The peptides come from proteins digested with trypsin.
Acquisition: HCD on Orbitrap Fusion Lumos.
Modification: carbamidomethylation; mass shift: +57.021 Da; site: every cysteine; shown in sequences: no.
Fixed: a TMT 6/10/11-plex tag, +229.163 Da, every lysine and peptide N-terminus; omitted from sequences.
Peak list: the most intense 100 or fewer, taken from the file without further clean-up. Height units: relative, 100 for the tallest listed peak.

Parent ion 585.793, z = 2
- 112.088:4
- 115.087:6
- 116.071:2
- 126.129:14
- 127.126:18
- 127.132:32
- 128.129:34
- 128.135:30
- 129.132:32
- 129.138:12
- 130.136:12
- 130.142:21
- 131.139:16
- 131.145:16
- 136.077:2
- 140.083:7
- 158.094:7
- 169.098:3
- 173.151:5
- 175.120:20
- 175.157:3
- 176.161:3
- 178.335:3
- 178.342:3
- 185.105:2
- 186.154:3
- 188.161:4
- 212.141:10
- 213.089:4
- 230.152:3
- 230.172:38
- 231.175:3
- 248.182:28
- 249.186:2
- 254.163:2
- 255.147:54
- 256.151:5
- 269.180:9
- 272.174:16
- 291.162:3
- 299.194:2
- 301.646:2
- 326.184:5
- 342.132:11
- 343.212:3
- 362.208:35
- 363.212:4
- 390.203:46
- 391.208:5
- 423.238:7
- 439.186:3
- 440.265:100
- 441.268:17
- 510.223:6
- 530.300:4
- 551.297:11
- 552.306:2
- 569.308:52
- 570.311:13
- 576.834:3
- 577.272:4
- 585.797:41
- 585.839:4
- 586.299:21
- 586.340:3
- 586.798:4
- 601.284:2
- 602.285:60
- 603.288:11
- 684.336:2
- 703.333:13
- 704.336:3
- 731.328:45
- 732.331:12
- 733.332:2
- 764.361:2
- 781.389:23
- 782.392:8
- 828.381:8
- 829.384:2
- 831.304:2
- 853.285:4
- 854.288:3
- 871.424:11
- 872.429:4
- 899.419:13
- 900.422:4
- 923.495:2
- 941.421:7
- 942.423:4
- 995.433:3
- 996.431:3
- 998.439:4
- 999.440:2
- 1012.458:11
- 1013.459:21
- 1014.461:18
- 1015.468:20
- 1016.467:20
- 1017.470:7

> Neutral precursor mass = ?
M = (m/z − 1.00728) × 2 = 1169.571 Da.

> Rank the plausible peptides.
CPDEPAPR
Confidence: almost certain, 99%

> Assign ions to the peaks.
Imm-R-17 112.088 | reporter 126.129 | reporter 127.126 | reporter 127.132 | reporter 128.129 | reporter 128.135 | reporter 129.132 | reporter 129.138 | reporter 130.136 | reporter 130.142 | reporter 131.139 | reporter 131.145 | y1-17 158.094 | internal-PA 169.098 | y1 175.120 | internal-PD 213.089 | whole tag 230.172 | whole tag M+1 231.175 | y2-18 254.163 | y2-17 255.147 | y2-17 M+1 256.151 | y2 272.174 | y3-17 326.184 | internal-PDE 342.132 | y3 343.212 | a1 362.208 | a1 M+1 363.212 | b1 390.203 | b1 M+1 391.208 | y4-17 423.238 | internal-PDEP 439.186 | y4 440.265 | y4 M+1 441.268 | internal-PDEPA 510.223 | y5-18 551.297 | y5 569.308 | y5 M+1 570.311 | p(2+) 585.797 | p(2+) M+1 586.299 | p(2+) M+2 586.798 | b3 602.285 | b3 M+1 603.288 | y6 684.336 | a4 703.333 | a4 M+1 704.336 | b4 731.328 | b4 M+1 732.331 | b4 M+2 733.332 | y7-17 764.361 | y7 781.389 | y7 M+1 782.392 | b5 828.381 | b5 M+1 829.384 | a6 871.424 | a6 M+1 872.429 | b6 899.419 | b6 M+1 900.422

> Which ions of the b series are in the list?
b1, b3, b4, b5 and b6.